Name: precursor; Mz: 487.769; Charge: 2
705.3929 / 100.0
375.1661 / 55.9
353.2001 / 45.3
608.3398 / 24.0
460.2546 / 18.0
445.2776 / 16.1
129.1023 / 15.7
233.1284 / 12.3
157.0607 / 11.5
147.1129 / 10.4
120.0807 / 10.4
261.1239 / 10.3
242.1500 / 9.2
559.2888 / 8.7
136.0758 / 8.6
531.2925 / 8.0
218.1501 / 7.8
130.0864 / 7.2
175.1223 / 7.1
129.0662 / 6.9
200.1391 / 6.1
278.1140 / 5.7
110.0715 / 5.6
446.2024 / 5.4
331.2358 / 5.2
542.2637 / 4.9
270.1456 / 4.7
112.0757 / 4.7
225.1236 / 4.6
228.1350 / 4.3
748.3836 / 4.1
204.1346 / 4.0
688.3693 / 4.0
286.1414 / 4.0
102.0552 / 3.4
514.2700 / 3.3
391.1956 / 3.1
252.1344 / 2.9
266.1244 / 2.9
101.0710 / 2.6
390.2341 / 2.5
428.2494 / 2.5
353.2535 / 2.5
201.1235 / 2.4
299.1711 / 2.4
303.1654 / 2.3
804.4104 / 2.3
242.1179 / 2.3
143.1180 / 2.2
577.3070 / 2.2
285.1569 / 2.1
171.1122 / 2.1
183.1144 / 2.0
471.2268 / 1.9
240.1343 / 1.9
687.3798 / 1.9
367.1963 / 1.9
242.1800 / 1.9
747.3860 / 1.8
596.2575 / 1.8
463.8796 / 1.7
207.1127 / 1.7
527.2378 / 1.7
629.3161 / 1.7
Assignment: [+27.9949]-QIPYNIAK
Probability: 90%
Monoisotopic mass: 973.5233 Da; Matched intensity: 75%; Bonds covered: 7 of 7; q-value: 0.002; Protein match: Mitochondrial phosphate carrier protein (MIR1, P23641); Location: 180-187; Measured neutral mass: 973.523 Da; Order not fixed by the main ion series: none
Explained peaks: {"147.1129": "y1 +K", "218.1501": "y2 +A", "331.2358": "y3 +I", "445.2776": "y4 +N", "608.3398": "y5 +Y", "705.3929": "y6 +P", "353.2001": "y6(2+)", "157.0607": "b1 +[+27.9949]-Q", "270.1456": "b2 +I", "367.1963": "b3 +P", "129.1023": "y1-H2O", "130.0864": "y1-NH3", "200.1391": "y2-H2O", "201.1235": "y2-NH3", "428.2494": "y4-NH3", "688.3693": "y6-NH3", "252.1344": "b2-H2O", "129.0662": "a1", "242.1500": "a2", "228.1350": "internal-NI", "233.1284": "internal-PY-CO", "261.1239": "internal-PY", "278.1140": "internal-YN", "299.1711": "internal-NIA", "375.1661": "internal-PYN", "391.1956": "internal-YNI", "559.2888": "internal-PYNIA", "101.0710": "imm. Q", "136.0758": "imm. Y"}

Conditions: The material is from Saccharomyces cerevisiae. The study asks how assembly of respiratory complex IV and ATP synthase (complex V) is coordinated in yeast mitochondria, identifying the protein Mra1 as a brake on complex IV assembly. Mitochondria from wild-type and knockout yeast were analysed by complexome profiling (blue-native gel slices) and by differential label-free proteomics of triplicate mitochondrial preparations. Recorded for this sample: material: mitochondria. Cleavage enzyme: trypsin. Data were collected on Orbitrap Exploris 480.